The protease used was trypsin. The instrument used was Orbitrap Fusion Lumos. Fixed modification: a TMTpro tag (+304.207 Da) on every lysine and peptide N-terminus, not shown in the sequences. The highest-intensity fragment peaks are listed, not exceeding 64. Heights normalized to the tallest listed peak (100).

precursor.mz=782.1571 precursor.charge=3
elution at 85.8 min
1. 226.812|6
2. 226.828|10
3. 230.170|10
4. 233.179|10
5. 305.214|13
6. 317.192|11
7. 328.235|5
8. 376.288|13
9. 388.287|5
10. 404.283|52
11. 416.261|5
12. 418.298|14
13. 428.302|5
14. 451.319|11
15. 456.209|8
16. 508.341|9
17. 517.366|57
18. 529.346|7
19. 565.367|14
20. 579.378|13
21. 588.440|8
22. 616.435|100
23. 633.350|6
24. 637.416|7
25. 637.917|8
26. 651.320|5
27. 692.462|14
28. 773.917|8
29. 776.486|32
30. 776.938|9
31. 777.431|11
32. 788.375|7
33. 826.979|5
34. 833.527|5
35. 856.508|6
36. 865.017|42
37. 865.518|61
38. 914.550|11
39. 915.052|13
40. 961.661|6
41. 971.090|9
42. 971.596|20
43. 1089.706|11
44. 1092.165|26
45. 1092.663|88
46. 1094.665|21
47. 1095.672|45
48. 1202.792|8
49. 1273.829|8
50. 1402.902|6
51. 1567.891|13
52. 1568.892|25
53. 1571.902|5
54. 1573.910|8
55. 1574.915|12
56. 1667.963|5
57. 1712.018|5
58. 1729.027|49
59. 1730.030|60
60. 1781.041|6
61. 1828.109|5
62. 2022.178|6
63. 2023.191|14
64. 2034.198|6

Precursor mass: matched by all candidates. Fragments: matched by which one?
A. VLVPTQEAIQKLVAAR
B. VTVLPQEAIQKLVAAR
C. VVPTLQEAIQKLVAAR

Chosen: A (VLVPTQEAIQKLVAAR). Compare the matched b and y ions: 15 for A, 10 for B and 10 for C.

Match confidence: confident, 99%
Annotation:
mz,ion
305.214,cleaved tag
317.192,y3
376.288,a1
404.283,b1
416.261,y4
456.209,internal PTQE
517.366,b2
529.346,y5
588.440,a3
616.435,b3
637.416,y9(2+)
637.917,y9(2+)+i
776.486,precursor-17(3+)
856.508,y13-17(2+)
865.017,y13(2+)
865.518,y13(2+)+i
914.550,y14(2+)
915.052,y14(2+)+i
971.090,y15(2+)
971.596,y15(2+)+i
1089.706,y7
1202.792,y8
1273.829,y9
1729.027,y13
1730.030,y13+i
1828.109,y14